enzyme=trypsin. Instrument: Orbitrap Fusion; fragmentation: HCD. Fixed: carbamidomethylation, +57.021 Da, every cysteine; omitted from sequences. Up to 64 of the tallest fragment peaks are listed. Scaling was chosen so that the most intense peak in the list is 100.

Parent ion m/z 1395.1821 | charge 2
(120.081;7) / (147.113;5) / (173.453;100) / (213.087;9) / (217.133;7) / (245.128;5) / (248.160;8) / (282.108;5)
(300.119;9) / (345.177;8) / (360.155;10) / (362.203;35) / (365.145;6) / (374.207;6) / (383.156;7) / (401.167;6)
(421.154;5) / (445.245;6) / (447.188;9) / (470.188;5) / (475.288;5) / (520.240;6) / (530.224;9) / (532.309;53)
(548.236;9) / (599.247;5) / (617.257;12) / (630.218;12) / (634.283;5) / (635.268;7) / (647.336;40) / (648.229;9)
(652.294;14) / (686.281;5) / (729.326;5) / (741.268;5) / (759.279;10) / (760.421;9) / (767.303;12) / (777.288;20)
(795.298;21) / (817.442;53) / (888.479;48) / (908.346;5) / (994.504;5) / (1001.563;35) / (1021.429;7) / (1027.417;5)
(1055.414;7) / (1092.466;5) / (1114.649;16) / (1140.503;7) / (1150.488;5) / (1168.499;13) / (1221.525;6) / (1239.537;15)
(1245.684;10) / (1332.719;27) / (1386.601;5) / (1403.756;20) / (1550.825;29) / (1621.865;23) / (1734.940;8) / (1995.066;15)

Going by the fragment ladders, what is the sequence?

Precursor (2+) at m/z 1395.1821: neutral mass 2788.350 Da.

y series, read from the C-terminus, beginning at water plus a proton (19.018):
y1 147.113: +128.095 = K
y2 248.160: +101.047 = T
y3 362.203: +114.043 = N
y4 475.288: +113.085 = L/I
y5 532.309: +57.021 = G
y6 647.336: +115.027 = D
y7 760.421: +113.085 = L/I
y8 817.442: +57.021 = G
y9 888.479: +71.037 = A
y10 1001.563: +113.084 = L/I
y11 1114.649: +113.086 = L/I
y12 1245.684: +131.035 = M
y13 1332.719: +87.035 = S
y14 1403.756: +71.037 = A
y15 1550.825: +147.069 = F
y16 1621.865: +71.040 = A
y17 1734.940: +113.075 = L/I
y19 1995.066: +260.126 = a gap (could be L/I + M(+15.99), or P + Y, in either order)
Step from the last y ion to MH+: 794.29 = a gap, left open

b series, reading in from the N-terminus, initial value a proton (1.007):
b2 245.128: +244.121 = a gap (could be F + P, or L/I + M, in either order)
b3 360.155: +115.027 = D
b4 447.188: +87.033 = S
b5 548.236: +101.048 = T
b6 635.268: +87.032 = S
b7 795.298: +160.030 = C(+57.02)
b9 1055.414: +260.116 = a gap (could be L/I + M(+15.99), or P + Y, in either order)
b10 1168.499: +113.085 = L/I
b11 1239.537: +71.038 = A
b12 1386.601: +147.064 = F

Result: (244.121 Da)DSTSC(260.116 Da)LAFASMLLAGLDGLNTK, incomplete where a mass is shown. L stands for leucine or isoleucine, which have the same mass.

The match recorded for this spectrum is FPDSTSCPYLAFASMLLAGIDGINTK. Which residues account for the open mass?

244.121 = FP (calculated 244.121)
260.116 = PY (calculated 260.116)
The peptide's calculated mass is 2788.345 Da.

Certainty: 99%
Matched peaks: y1 at 147.113 | y2 at 248.160 | y3 at 362.203 | y4 at 475.288 | y5 at 532.309 | y6 at 647.336 | y7 at 760.421 | y8 at 817.442 | y9 at 888.479 | y10 at 1001.563 | y11 at 1114.649 | y12 at 1245.684 | y13 at 1332.719 | y14 at 1403.756 | y15 at 1550.825 | y16 at 1621.865 | y17 at 1734.940 | y19 at 1995.066 | b2 at 245.128 | b3 at 360.155 | b4 at 447.188 | b5 at 548.236 | b6 at 635.268 | b7 at 795.298 | b9 at 1055.414 | b10 at 1168.499 | b11 at 1239.537 | b12 at 1386.601 | y3-NH3 at 345.177 | b5-H2O at 530.224 | b6-H2O at 617.257 | b7-H2O at 777.288 | b10-H2O at 1150.488 | b11-H2O at 1221.525 | a2 at 217.133 | a5 at 520.240 | a7 at 767.303 | a9 at 1027.417 | a10 at 1140.503 | PD internal at 213.087 | PDS-H2O internal at 282.108 | PDS internal at 300.119 | PYL internal at 374.207 | PDST internal at 401.167 | CPY internal at 421.154 | PYLA internal at 445.245 | PDSTSC internal at 648.229 | immonium F at 120.081